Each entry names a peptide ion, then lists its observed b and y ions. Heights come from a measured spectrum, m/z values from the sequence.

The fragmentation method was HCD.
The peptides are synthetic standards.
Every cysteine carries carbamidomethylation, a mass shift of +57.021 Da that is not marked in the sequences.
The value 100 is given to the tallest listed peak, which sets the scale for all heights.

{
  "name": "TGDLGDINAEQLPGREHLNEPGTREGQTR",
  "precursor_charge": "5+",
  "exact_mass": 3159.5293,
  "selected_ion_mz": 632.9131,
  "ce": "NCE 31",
  "mz": [159.076, 175.119, 231.127, 274.103, 302.158, 452.733, 501.260, 590.289, 612.974, 622.803, 645.324, 672.320, 679.345, 683.019, 720.682, 725.705, 746.390, 768.719, 769.384, 772.040, 792.399, 812.395, 830.413, 857.400, 906.450, 925.457, 1080.519, 1381.659],
  "I": [28, 100, 3, 46, 14, 3, 22, 10, 15, 2, 24, 4, 12, 34, 10, 30, 1, 19, 11, 14, 9, 3, 55, 5, 4, 13, 13, 1],
  "ann": ["b2+", "y1+", "y4++", "b3+", "y8+++", "y8++", "y9++", "y5+", "y16+++", "y11++", "y17+++", "b7+", "y12++", "y18+++", "b20+++", "y19+++", "y6+", "y20+++", "b15++", "b22+++", "y21+++", "y14++", "y22+++", "b9+", "y24+++", "y25+++", "b20++", "b14+"]
}

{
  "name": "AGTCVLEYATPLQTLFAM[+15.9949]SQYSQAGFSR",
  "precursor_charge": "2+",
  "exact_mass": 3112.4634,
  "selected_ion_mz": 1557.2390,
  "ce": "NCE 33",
  "mz": [175.119, 262.151, 466.241, 537.278, 665.337, 752.369, 915.432, 1043.490, 1130.522, 1348.595],
  "I": [62, 64, 100, 94, 48, 94, 58, 50, 86, 56],
  "ann": ["y1+", "y2+", "y4+", "y5+", "y6+", "y7+", "y8+", "y9+", "y10+", "y12+"]
}

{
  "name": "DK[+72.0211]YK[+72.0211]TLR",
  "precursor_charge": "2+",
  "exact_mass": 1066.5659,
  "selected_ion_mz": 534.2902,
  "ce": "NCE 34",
  "mz": [175.119, 288.203, 316.150, 376.719, 389.251, 476.777, 479.214, 589.367, 752.430, 952.546],
  "I": [14, 6, 22, 3, 23, 3, 6, 39, 100, 1],
  "ann": ["y1+", "y2+", "b2+", "y5++", "y3+", "y6++", "b3+", "y4+", "y5+", "y6+"]
}

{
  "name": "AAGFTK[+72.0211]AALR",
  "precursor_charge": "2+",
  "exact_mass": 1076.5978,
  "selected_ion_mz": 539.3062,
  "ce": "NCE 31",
  "mz": [143.081, 175.119, 200.103, 288.203, 359.240, 366.224, 430.277, 439.758, 468.269, 503.788, 630.393, 648.335, 719.372, 731.441, 878.509, 935.531],
  "I": [75, 100, 38, 26, 28, 40, 29, 28, 15, 25, 22, 33, 15, 54, 50, 59],
  "ann": ["b2+", "y1+", "b3+", "y2+", "y3+", "y6++", "y4+", "y7++", "y8++", "y9++", "y5+", "b6+", "b7+", "y6+", "y7+", "y8+"]
}

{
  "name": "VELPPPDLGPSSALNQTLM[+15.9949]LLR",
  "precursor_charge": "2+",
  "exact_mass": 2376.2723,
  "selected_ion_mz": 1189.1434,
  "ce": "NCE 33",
  "mz": [175.119, 229.118, 288.203, 342.202, 401.287, 439.255, 548.323, 730.401, 762.454, 890.513, 921.493, 970.019, 1004.556, 1018.546, 1117.640, 1188.677, 1275.709, 1459.794, 1516.815, 1629.899, 1744.926, 1841.979, 1939.032],
  "I": [21, 35, 4, 7, 4, 6, 5, 4, 3, 8, 11, 95, 7, 100, 4, 6, 7, 20, 25, 13, 3, 13, 11],
  "ann": ["y1+", "b2+", "y2+", "b3+", "y3+", "b4+", "y4+", "y13++", "y6+", "y7+", "y17++", "y18++", "y8+", "y19++", "y9+", "y10+", "y11+", "y13+", "y14+", "y15+", "y16+", "y17+", "y18+"]
}

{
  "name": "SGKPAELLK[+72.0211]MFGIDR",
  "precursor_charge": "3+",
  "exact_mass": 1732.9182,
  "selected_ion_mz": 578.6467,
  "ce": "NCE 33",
  "mz": [145.061, 175.119, 221.126, 273.156, 290.146, 304.164, 369.684, 403.230, 441.246, 460.251, 469.742, 498.790, 570.288, 607.320, 666.355, 683.372, 738.360, 796.456, 938.476, 996.572, 1051.560, 1127.613],
  "I": [1, 100, 1, 5, 5, 15, 1, 7, 2, 49, 4, 4, 16, 70, 1, 29, 81, 26, 36, 10, 5, 3],
  "ann": ["b2+", "y1+", "b5++", "b3+", "y2+", "y5++", "y6++", "y3+", "b5+", "y4+", "y7++", "b9++", "b6+", "y5+", "b12++", "b7+", "y6+", "b8+", "y7+", "b9+", "y8+", "b10+"]
}

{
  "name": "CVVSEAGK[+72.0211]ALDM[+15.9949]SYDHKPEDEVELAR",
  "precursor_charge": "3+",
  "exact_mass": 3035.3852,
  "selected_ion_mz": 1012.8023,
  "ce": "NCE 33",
  "mz": [175.119, 716.394, 844.400, 917.917, 975.431, 1057.516, 1067.491, 1185.611, 1196.060, 1231.579, 1322.670, 1339.616, 1389.150],
  "I": [23, 18, 9, 8, 14, 100, 21, 12, 10, 20, 32, 24, 14],
  "ann": ["y1+", "y6+", "y14++", "y15++", "y16++", "y9+", "y18++", "y10+", "y20++", "y21++", "y11+", "y23++", "y24++"]
}